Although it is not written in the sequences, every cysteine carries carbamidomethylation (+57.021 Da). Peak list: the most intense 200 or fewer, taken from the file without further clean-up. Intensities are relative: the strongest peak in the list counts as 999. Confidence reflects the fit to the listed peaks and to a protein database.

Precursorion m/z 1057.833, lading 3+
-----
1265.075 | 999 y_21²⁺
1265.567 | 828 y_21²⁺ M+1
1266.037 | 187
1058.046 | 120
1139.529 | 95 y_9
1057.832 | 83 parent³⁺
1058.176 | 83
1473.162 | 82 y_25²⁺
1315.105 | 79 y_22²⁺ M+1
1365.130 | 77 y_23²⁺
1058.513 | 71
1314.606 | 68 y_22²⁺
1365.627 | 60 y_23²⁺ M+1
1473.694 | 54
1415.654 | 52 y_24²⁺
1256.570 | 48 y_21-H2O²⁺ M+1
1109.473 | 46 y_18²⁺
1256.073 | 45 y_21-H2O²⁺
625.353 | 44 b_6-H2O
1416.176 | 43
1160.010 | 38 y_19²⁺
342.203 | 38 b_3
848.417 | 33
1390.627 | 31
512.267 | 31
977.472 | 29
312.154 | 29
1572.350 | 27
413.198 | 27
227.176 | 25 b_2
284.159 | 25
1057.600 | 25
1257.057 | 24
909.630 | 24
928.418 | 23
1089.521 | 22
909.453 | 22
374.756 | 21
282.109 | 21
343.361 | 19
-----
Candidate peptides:
- LLDTTVPLTYAEGEEVWDEGEYAQMRR: 90%
Monoisotopic mass: 3170.4866 Da
Intensity explained: 73%
Bonds covered: 8 of 26
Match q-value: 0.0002
Observed mass: 3170.477 Da
Residues the ladder does not order: P7-L8, Y10-D18, E19-R27

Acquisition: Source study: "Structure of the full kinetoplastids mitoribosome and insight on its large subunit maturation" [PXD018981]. Organisms in this study: Leishmania tarentolae and Trypanosoma cruzi cruzi. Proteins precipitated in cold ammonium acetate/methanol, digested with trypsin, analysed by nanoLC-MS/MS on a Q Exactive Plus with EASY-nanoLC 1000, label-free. The digesting enzyme was trypsin.